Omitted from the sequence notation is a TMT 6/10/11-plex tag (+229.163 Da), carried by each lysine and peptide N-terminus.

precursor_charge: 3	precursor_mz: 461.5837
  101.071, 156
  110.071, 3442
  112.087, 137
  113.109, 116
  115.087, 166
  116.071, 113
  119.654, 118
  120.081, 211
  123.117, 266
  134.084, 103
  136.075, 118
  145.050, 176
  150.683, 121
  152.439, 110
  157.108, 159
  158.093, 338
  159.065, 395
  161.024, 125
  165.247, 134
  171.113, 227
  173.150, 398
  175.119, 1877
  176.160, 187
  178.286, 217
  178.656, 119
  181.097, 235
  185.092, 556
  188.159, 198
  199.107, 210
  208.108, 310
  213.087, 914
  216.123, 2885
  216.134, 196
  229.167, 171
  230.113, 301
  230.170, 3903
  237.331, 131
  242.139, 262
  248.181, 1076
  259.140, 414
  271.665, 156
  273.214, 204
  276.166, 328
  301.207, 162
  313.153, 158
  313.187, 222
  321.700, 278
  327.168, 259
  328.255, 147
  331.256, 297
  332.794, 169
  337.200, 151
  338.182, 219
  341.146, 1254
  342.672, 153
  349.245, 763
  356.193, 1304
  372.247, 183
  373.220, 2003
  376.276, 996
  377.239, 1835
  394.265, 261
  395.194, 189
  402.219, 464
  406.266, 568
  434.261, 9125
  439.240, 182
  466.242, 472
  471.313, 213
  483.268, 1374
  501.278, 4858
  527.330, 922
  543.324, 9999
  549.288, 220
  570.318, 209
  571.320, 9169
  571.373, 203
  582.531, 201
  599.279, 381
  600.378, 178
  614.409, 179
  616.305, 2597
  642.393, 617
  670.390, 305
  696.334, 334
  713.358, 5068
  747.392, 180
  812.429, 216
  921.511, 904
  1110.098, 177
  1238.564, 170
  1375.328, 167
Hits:
  FGHVPDQPTR, 99%
Calculated monoisotopic mass: 1381.7305 Da
Bonds covered: 9 of 9
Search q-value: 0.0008
From protein: Prolactin regulatory element-binding protein (PREB, A0A8C0MJ77)
Residues: 253-262
Precursor neutral mass: 1381.729 Da
Residues whose order the peaks leave open: none
Assignments: {"a3": 543.324, "b3": 571.320, "b2": 434.261, "y6": 713.358, "y4": 501.278, "intact tag": 230.170, "H immonium": 110.071, "y5": 616.305, "y3": 373.220, "y1": 175.119, "b1": 377.239, "y4-H2O": 483.268, "y3-NH3": 356.193, "int(PDQ)": 341.146, "int(PD)": 213.087, "a1": 349.245, "a4": 642.393, "a2": 406.266, "int(PD-CO)": 185.092, "y8-H2O^2": 466.242, "y2-NH3": 259.140, "y5-NH3": 599.279, "y1-NH3": 158.093, "y6-NH3": 696.334, "y2": 276.166, "b4": 670.390, "y4-H2O^2": 242.139, "int(QPT)": 327.168, "int(PT-H2O)": 181.097, "int(PT-CO)": 171.113, "y7": 812.429, "F immonium": 120.081, "int(PT)": 199.107, "y1-H2O": 157.108, "Q immonium": 101.071, "R-NH3 immonium": 112.087}

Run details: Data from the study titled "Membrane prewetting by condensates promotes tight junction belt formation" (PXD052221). Organism(s): Canis lupus familiaris. Time-resolved APEX2 proximity proteomics of ZO-1 in MDCK-II cells after a calcium switch, to follow how tight junction composition changes during belt assembly. Samples are compared with the calcium-depleted state (time zero) using TMT10plex labelling. Experimental condition: strain: MDCK-II. The proteins underwent trypsin digestion. Acquisition instrument: Orbitrap Fusion Lumos.